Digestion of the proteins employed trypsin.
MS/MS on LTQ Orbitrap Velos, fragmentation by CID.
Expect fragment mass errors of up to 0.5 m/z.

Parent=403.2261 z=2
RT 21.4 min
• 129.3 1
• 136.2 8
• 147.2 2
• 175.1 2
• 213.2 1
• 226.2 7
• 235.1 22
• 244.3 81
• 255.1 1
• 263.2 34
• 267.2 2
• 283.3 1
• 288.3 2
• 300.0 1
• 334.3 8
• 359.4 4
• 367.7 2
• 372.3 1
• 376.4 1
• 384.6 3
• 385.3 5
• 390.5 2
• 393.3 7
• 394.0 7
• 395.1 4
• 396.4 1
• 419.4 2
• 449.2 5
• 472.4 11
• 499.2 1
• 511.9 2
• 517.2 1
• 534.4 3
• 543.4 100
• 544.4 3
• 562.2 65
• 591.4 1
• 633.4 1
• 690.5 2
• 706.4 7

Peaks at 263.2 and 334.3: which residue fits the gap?
A gap of 71.1 fits alanine (A), residue mass 71.0.

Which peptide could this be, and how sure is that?
VYAIDPK
Conf.: 99%

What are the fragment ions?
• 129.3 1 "?"
• 136.2 8 "Y immonium"
• 147.2 2 "?"
• 175.1 2 "?"
• 213.2 1 "?"
• 226.2 7 "y2-18"
• 235.1 22 "a2"
• 244.3 81 "y2"
• 255.1 1 "?"
• 263.2 34 "b2"
• 267.2 2 "?"
• 283.3 1 "?"
• 288.3 2 "?"
• 300.0 1 "?"
• 334.3 8 "b3"
• 359.4 4 "y3"
• 367.7 2 "?"
• 372.3 1 "?"
• 376.4 1 "?"
• 384.6 3 "?"
• 385.3 5 "?"
• 390.5 2 "?"
• 393.3 7 "?"
• 394.0 7 "?"
• 395.1 4 "?"
• 396.4 1 "?"
• 419.4 2 "?"
• 449.2 5 "?"
• 472.4 11 "y4"
• 499.2 1 "?"
• 511.9 2 "?"
• 517.2 1 "?"
• 534.4 3 "a5"
• 543.4 100 "y5"
• 544.4 3 "?"
• 562.2 65 "b5"
• 591.4 1 "?"
• 633.4 1 "?"
• 690.5 2 "?"
• 706.4 7 "y6"